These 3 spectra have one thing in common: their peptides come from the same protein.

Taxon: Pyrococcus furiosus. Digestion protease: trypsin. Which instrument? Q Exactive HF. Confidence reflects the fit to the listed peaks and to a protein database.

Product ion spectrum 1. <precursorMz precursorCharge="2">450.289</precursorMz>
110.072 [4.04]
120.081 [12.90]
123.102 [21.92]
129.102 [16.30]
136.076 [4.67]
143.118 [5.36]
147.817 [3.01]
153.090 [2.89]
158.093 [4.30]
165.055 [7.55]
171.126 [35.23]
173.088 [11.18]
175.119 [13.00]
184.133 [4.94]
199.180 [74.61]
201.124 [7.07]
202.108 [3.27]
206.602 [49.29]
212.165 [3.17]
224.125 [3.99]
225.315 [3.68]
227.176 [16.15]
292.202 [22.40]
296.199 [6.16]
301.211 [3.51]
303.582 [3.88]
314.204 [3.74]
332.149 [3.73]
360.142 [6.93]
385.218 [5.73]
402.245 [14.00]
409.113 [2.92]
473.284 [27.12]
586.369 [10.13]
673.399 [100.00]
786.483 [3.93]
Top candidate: LISLAGGLR
How sure: 99%
Peak identities: 158.093 is y1-NH3, 175.119 is y1, 199.180 is a2, 201.124 is int IS, 227.176 is b2, 296.199 is b3-H2O, 314.204 is b3, 385.218 is y4-NH3, 402.245 is y4, 473.284 is y5, 586.369 is y6, 673.399 is y7, 786.483 is y8

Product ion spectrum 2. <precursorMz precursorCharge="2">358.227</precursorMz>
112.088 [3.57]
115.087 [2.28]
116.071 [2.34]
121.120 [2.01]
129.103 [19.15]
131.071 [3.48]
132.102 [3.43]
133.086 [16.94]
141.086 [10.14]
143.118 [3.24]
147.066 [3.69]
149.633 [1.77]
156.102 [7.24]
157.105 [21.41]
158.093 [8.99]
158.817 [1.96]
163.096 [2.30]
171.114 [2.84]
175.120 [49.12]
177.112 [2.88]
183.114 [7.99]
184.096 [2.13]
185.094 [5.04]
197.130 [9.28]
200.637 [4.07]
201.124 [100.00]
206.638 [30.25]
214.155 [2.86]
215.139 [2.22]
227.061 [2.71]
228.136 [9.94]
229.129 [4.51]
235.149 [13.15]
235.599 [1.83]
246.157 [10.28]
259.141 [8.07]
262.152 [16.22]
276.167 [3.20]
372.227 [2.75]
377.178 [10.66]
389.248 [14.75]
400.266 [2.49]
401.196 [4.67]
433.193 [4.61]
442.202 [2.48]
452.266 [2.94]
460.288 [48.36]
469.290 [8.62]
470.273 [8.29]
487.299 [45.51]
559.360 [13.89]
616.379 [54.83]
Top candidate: VGVALTR
How sure: 99%
Peak identities: 112.088 is Imm-R-NH3, 129.103 is a2, 158.093 is y1-NH3, 175.120 is y1, 228.136 is int GVA, 259.141 is y2-NH3, 276.167 is y2, 372.227 is y3-NH3, 389.248 is y3, 460.288 is y4, 559.360 is y5, 616.379 is y6

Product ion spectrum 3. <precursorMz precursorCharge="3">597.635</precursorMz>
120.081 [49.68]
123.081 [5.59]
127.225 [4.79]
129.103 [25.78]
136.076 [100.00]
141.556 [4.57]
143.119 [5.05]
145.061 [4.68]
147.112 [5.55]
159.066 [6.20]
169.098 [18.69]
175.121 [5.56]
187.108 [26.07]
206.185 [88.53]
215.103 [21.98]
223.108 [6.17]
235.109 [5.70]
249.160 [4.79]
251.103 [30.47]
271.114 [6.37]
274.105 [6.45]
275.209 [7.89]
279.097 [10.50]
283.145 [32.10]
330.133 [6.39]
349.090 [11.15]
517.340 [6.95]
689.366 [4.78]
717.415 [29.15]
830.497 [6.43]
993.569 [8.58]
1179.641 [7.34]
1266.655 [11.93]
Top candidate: VDYFSGEYIAEELKK
How sure: 99%
Peak identities: 120.081 is Imm-F, 129.103 is y1-H2O, 136.076 is Imm-Y, 145.061 is int SG, 147.112 is y1, 187.108 is a2, 215.103 is b2, 235.109 is int FS, 251.103 is int DY-CO, 274.105 is int SGE, 275.209 is y2, 279.097 is int DY, 330.133 is int AEE, 517.340 is y4, 717.415 is y6, 830.497 is y7, 993.569 is y8, 1179.641 is y10, 1266.655 is y11

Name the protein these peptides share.
C/D box methylation guide ribonucleoprotein complex aNOP56 subunit (PFDSM3638_00225, A0A5C0XN18).

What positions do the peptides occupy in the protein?
VGVALTR (111-117), LISLAGGLR (268-276), VDYFSGEYIAEELKK (342-356).

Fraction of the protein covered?
Sequence coverage is 8% (31 of 402 residues).